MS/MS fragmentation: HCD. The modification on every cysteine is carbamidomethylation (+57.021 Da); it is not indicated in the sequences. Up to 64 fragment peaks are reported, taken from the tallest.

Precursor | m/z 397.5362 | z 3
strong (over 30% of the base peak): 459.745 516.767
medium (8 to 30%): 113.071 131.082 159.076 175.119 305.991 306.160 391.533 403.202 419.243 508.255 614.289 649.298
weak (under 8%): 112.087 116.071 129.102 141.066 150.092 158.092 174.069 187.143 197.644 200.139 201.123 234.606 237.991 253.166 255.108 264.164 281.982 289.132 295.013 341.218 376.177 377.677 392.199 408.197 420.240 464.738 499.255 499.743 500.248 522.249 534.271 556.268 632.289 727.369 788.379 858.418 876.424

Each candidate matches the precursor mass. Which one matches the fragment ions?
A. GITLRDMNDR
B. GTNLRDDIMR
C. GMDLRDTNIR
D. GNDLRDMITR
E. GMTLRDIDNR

GTNLRDDIMR, labeled B.

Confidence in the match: high, 99%
Assigned peaks: 175.119 = y1 | 306.160 = y2 | 419.243 = y3 | 534.271 = y4 | 649.298 = y5 | 403.202 = y6++ | 459.745 = y7++ | 516.767 = y8++ | 159.076 = b2 | 158.092 = y1-NH3 | 289.132 = y2-NH3 | 788.379 = y6-NH3 | 508.255 = y8-NH3++ | 141.066 = b2-H2O | 255.108 = b3-H2O | 377.677 = b7-H2O++ | 499.743 = b9-H2O++ | 131.082 = a2 | 391.533 = prec-H2O+++ | 500.248 = LRDD internal | 112.087 = immonium R-NH3